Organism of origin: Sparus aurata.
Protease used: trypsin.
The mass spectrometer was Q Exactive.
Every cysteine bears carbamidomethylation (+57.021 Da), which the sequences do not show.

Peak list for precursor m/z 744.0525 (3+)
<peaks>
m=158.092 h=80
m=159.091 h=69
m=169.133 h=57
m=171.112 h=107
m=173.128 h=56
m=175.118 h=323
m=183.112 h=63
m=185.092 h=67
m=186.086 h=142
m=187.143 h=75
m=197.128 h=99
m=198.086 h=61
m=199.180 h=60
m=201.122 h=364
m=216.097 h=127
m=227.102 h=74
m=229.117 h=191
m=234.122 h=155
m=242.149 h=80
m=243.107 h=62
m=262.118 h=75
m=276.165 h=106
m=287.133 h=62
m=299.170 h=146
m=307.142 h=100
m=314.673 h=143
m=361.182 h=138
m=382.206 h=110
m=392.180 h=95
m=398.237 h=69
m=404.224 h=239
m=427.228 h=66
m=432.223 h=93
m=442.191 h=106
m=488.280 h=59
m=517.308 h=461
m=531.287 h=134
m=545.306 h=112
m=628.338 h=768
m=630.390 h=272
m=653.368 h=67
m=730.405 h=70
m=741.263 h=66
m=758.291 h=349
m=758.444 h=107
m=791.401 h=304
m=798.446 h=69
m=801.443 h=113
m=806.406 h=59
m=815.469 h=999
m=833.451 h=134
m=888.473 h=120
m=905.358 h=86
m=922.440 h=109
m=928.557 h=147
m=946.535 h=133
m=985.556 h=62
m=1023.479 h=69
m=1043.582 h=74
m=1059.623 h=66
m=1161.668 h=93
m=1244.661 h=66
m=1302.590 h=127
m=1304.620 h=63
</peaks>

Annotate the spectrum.
158.092	y1-NH3
175.118	y1
242.149	int(IGA)
276.165	y2
299.170	int(IGQ)
398.237	b5
404.224	y3
442.191	int(PSEQ)
517.308	y4
545.306	b6
630.390	y5
758.444	y6
798.446	y7-NH3
815.469	y7
928.557	y8
1043.582	y9
1244.661	y11
1302.590	b13

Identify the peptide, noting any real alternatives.
VGIGAFPSEQSNDIGQLLQTR [firm, 99%]
Likely co-fragmented peptide: DLYANTVLSGGTTM(+15.99)YPGIADR [z=3] - b2 229.117, y3 361.182, b3 392.180, y5 531.287, y6 628.338, y7 791.401